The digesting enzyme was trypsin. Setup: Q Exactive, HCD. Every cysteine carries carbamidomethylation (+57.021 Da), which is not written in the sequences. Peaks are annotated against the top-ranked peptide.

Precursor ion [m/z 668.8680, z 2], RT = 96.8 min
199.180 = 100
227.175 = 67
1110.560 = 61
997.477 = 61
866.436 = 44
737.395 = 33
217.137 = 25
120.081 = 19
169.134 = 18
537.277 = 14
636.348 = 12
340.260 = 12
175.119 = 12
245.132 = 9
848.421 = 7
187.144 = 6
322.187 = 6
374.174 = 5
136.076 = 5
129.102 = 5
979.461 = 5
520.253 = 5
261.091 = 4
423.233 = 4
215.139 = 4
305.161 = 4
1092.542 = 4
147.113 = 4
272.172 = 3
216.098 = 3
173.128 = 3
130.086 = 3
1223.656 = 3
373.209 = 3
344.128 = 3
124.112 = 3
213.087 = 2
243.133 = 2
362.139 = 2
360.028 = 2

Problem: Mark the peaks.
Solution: 199.180 [a2]; 227.175 [b2]; 1110.560 [y9]; 997.477 [y8]; 866.436 [y7]; 737.395 [y6]; 217.137 [int(IM-CO)]; 120.081 [imm F]; 537.277 [y4]; 636.348 [y5]; 340.260 [b3]; 175.119 [y1]; 245.132 [int(IM)]; 848.421 [y7-H2O]; 322.187 [y2]; 374.174 [int(IME)]; 979.461 [y8-H2O]; 520.253 [y4-NH3]; 261.091 [int(ME)]; 423.233 [y3]; 305.161 [y2-NH3]; 1092.542 [y9-H2O]; 216.098 [int(NT)]; 1223.656 [y10]; 344.128 [int(MET-H2O)]; 362.139 [int(MET)]

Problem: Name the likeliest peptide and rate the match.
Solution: LIIMETVNTFR (confident)

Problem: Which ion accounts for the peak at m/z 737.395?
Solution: That peak, m/z 737.395, is y6: the last 6 residues (TVNTFR), charge 1+.